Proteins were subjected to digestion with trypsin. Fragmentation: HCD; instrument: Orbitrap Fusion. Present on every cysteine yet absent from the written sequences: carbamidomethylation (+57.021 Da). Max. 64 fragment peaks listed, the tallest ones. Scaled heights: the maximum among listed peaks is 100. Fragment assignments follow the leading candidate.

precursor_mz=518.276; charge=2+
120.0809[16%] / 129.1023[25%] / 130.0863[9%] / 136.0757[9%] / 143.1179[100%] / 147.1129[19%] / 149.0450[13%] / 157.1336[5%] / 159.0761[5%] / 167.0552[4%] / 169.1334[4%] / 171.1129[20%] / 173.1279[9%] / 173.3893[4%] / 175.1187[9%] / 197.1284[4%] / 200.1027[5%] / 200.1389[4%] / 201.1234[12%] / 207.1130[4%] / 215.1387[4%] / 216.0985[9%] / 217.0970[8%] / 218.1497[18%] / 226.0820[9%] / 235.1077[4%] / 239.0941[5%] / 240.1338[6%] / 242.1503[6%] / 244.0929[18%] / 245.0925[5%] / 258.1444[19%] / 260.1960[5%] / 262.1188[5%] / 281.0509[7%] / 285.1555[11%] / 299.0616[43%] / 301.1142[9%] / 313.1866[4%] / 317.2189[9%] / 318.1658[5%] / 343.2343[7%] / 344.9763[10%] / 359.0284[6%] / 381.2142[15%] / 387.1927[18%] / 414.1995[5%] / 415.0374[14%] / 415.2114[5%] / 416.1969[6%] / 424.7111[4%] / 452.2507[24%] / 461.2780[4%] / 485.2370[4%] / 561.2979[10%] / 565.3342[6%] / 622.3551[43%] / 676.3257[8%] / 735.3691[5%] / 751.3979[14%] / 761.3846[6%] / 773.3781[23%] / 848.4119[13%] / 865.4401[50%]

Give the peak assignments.
129.1023: y1-H2O+; 130.0863: y1-NH3+; 136.0757: imm(Y); 143.1179: a2+; 147.1129: y1+; 171.1129: b2+; 200.1389: y2-H2O+; 201.1234: y2-NH3+; 207.1130: internal-AY-CO; 216.0985: internal-NE-CO; 218.1497: y2+; 226.0820: internal-NE-H2O; 235.1077: internal-AY; 242.1503: internal-GIA; 244.0929: internal-NE; 285.1555: b3+; 301.1142: internal-NEG; 381.2142: y3+; 414.1995: b4+; 424.7111: y8-NH3++; 452.2507: y4+; 565.3342: y5+; 622.3551: y6+; 751.3979: y7+; 848.4119: y8-NH3+; 865.4401: y8+

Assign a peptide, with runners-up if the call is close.
1. GINEGIAYAK (prob. 99%)